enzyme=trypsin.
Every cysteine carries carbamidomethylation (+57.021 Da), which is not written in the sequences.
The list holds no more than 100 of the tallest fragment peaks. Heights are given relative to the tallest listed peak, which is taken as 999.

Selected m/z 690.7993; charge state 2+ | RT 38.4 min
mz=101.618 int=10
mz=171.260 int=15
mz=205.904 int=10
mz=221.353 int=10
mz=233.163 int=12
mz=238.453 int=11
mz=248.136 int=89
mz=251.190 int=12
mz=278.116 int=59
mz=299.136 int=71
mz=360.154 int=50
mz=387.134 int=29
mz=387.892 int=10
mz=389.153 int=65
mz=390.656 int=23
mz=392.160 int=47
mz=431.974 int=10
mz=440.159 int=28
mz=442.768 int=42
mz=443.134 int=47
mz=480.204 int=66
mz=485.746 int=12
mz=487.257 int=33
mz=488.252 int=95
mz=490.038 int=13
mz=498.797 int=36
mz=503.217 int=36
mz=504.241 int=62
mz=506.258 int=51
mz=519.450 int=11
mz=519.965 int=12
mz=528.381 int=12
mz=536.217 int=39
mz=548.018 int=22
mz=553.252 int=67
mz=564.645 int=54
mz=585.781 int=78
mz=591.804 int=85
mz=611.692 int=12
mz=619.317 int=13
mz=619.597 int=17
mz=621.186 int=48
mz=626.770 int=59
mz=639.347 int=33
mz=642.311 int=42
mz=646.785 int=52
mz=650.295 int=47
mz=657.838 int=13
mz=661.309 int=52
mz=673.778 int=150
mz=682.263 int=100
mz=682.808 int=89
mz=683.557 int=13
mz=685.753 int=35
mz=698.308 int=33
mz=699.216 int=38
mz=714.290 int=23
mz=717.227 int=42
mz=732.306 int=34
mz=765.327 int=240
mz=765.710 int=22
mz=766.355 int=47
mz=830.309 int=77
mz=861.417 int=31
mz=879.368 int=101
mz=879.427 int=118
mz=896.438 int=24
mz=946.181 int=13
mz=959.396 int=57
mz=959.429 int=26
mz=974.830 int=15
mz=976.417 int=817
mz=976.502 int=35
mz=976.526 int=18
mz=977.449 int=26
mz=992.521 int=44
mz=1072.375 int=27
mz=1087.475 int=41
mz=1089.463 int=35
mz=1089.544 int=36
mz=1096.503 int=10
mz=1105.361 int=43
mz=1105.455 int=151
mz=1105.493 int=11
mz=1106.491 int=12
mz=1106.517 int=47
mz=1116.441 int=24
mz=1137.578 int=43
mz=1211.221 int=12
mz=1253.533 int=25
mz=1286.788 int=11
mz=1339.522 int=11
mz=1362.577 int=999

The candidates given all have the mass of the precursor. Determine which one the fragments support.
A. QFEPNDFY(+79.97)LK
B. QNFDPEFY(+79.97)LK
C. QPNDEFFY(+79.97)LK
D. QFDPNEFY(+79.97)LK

Answer: A

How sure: 99%
Fragment matches:
* 976.417 = y7
* 765.327 = y5
* 1105.455 = y8
* 879.368 = y6
* 248.136 = a2
* 830.309 = internal-PNDFY(+79.97)L
* 480.204 = y7-NH3++
* 626.770 = y9++
* 959.396 = y7-NH3
* 650.295 = y4
* 717.227 = internal-PNDFY(+79.97)
* 503.217 = y3